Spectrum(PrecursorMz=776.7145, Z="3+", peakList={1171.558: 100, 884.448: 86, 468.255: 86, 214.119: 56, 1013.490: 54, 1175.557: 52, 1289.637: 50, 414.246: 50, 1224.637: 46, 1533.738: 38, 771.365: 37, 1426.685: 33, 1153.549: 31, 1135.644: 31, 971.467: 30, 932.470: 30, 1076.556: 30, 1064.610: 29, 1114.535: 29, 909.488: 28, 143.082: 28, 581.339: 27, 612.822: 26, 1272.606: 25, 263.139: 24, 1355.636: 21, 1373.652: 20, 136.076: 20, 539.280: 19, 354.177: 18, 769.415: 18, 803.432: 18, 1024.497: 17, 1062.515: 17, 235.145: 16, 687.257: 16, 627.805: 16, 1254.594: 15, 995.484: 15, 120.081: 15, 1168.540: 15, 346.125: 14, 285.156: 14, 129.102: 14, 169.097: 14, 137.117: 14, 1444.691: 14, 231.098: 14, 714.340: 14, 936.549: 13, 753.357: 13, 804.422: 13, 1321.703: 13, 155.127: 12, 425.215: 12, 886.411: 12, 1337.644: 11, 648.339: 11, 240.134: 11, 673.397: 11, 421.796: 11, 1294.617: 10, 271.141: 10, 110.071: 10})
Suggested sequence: AAAASAAEAGIATTGTEDSDDALLK[Label:13C(6)15N(2)]
Confidence in the match: 0.99
Modified residues: a heavy SILAC label on K25; Intensity explained: 45%; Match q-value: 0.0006; Stretches of unproven order: S5-A9, S19-L24
Fragment assignments:
- y1-18, 137.117
- b2, 143.082
- y1, 155.127
- b3, 214.119
- int(TE), 231.098
- b4, 285.156
- int(TED), 346.125
- b5-18, 354.177
- b6-18, 425.215
- y12-18^2, 627.805
- b9, 714.340
- b10-18, 753.357
- y7, 769.415
- b10, 771.365
- b11, 884.448
- y9-18, 995.484
- y9, 1013.490
- y10, 1114.535
- y11-18, 1153.549
- y11, 1171.558
- y12-18, 1254.594
- y12, 1272.606
- y13-18, 1355.636
- y13, 1373.652
- b17-18, 1426.685
- b17, 1444.691

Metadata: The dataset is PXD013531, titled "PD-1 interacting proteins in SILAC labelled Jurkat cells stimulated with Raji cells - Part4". Biological source: Homo sapiens. Protease for the digest: trypsin. Instrument: Orbitrap Fusion Lumos. Where isotope peaks gave a fragment's charge, it was converted to its singly charged m/z.